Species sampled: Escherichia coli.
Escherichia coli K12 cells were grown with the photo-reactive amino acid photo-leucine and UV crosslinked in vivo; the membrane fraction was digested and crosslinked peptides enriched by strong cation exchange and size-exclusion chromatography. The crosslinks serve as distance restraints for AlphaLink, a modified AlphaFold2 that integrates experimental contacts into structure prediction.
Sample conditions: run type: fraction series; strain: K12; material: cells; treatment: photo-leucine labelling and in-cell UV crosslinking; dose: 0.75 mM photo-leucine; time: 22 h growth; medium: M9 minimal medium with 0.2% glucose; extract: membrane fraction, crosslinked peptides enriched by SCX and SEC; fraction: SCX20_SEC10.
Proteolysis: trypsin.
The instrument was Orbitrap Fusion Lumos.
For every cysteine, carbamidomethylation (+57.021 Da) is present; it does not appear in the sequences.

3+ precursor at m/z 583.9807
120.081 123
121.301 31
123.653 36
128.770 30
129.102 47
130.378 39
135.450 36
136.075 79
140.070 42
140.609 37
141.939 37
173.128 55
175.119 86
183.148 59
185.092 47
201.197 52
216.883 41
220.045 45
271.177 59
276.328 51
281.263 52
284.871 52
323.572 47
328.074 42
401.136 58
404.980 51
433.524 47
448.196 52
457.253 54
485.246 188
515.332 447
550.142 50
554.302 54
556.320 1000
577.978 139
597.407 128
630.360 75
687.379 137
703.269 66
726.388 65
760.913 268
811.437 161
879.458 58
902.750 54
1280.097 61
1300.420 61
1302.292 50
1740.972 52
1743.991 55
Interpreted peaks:
ion	m/z
y1	175.119
y5	597.407
y8^2	515.332
y10^2	630.360
y11^2	687.379
y12^2	760.913
y13^2	811.437
y2-NH3	271.177
b6-H2O	703.269
precursor-H2O^3	577.978
imm F	120.081
imm Y	136.075
Candidate sequences:
  QTFNDDYRIPVLIR: almost certain, 99%
Modifications: none | Molecular formula: C79H124N22O23 | Calculated mass: 1748.9210 Da | Precursor mass error: -0.4 ppm | Backbone bonds with an ion: 7 of 13 | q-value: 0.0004 | Protein match: Intermembrane transport protein PqiB (pqiB, P43671) | Location: 327-340 | Species: Escherichia coli | Measured neutral mass: 1748.920 Da | Order taken from the database: Y7-I9, P10-I13